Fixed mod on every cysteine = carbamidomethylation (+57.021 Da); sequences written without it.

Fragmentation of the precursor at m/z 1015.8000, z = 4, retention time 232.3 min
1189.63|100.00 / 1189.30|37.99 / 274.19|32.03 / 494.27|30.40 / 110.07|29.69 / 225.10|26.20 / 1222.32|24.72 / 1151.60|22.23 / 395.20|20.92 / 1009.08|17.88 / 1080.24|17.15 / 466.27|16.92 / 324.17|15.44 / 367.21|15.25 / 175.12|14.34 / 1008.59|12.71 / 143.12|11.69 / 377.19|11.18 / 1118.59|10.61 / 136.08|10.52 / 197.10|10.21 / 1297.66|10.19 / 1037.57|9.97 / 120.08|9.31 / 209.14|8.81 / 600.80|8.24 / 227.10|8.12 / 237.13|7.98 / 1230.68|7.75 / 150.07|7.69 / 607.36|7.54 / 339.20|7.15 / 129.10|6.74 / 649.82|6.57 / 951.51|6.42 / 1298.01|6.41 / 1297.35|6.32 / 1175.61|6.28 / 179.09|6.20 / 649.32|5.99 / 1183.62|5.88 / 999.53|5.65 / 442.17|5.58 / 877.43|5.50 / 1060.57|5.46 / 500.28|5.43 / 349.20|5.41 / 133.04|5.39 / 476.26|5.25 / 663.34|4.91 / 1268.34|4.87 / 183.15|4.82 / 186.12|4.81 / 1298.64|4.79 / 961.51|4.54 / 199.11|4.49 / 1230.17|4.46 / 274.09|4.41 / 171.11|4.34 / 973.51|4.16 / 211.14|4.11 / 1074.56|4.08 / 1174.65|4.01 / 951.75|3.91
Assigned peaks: {"y1": 175.12, "y2": 274.19, "y4": 500.28, "y5": 663.34, "y8": 961.51, "y9": 1060.57, "y10": 1175.61, "y17++": 1008.59, "y21++": 1230.17, "y25+++": 999.53, "y27+++": 1080.24, "y28+++": 1118.59, "y29+++": 1151.60, "y30+++": 1189.30, "y31+++": 1222.32, "b2": 171.11, "b4": 395.20, "b5": 494.27, "b6": 607.36, "b4-H2O": 377.19, "b5-H2O": 476.26, "a2": 143.12, "a4": 367.21, "a5": 466.27, "internal-SH-CO": 197.10, "internal-PE-CO": 199.11, "internal-HV-CO": 209.14, "internal-SH": 225.10, "internal-PE": 227.10, "internal-HV": 237.13, "internal-SHV": 324.17, "imm(H)": 110.07, "imm(F)": 120.08, "imm(Y)": 136.08, "y17++ 13C": 1009.08, "y30+++ 13C": 1189.63, "y21++ 13C": 1230.68}
Best hit: GISHVIVDEIHERDINTDFLLVVLRDVVQAYPEVR via the M+1 peak [85%]
Modifications: none
Chemical formula: C182H292N50O55
Cleavages seen: 16 of 34
Protein match: ATP-dependent RNA helicase A (DHX9, Q08211)
Location: 504-538
Residues whose order the peaks leave open: G1-I2, S3-H4, E9-I10, H11-D14, I15-D18, F19-R25, V28-A30, P32-E33

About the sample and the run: Derived from Homo sapiens. Interleukin 1-beta stimulated fibroblasts fractionated into nuclear proteins; bottom-up digestion, data-dependent LC-MS/MS on a Q Exactive Orbitrap, MaxQuant label-free quantification. The sample: material: fibroblast cells; treatment: interleukin 1-beta; extract: nuclear protein fraction; method: data-dependent LC-MS/MS, Q Exactive, label-free. Peptides were generated by digestion with trypsin. Tandem mass spectra were obtained by HCD.